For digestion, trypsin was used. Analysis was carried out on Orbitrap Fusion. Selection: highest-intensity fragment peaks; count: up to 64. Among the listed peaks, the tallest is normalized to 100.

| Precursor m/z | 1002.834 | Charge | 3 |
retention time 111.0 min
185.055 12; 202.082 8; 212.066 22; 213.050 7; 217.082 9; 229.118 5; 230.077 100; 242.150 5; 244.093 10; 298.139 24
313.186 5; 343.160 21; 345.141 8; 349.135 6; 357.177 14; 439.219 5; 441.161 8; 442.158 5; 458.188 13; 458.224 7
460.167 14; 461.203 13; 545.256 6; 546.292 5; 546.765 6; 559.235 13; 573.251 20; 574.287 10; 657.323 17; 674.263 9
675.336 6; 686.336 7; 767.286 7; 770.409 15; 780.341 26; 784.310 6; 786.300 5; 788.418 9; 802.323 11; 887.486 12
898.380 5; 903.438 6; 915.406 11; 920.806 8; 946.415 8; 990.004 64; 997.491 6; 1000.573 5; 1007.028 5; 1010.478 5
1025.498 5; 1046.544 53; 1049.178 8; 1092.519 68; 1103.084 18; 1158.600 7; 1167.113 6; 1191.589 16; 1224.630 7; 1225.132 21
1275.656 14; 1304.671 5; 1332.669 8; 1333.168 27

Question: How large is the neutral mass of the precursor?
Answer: The calculation (m/z − 1.00728) × 3 returns 3005.480 Da.

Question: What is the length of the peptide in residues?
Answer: The peptide has 26 residues.

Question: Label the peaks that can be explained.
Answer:
439.219 y3
780.341 y6
1092.519 y9
546.765 y9++
1191.589 y10
1304.671 y11
990.004 y17++
1046.544 y18++
1103.084 y19++
1167.113 y20++
1224.630 y21++
1332.669 y23++
230.077 b2
343.160 b3
458.188 b4
559.235 b5
674.263 b6
802.323 b7
915.406 b8
1158.600 y20-NH3++
212.066 b2-H2O
213.050 b2-NH3
441.161 b4-NH3
784.310 b7-H2O
898.380 b8-NH3
1010.478 b9-H2O
202.082 a2
217.082 internal-DT
229.118 internal-ID
242.150 internal-QI
244.093 internal-DQ
298.139 internal-PAE
313.186 internal-PSK
345.141 internal-TDQ
357.177 internal-DQI
458.224 internal-TDQI
460.167 internal-DTDQ
461.203 internal-PAEY
574.287 internal-PAEYL
675.336 internal-PAEYLT

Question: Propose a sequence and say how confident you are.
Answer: DNIDTDQIIPAEYLTLVPSKPDEYEK
ID confidence: high, 99%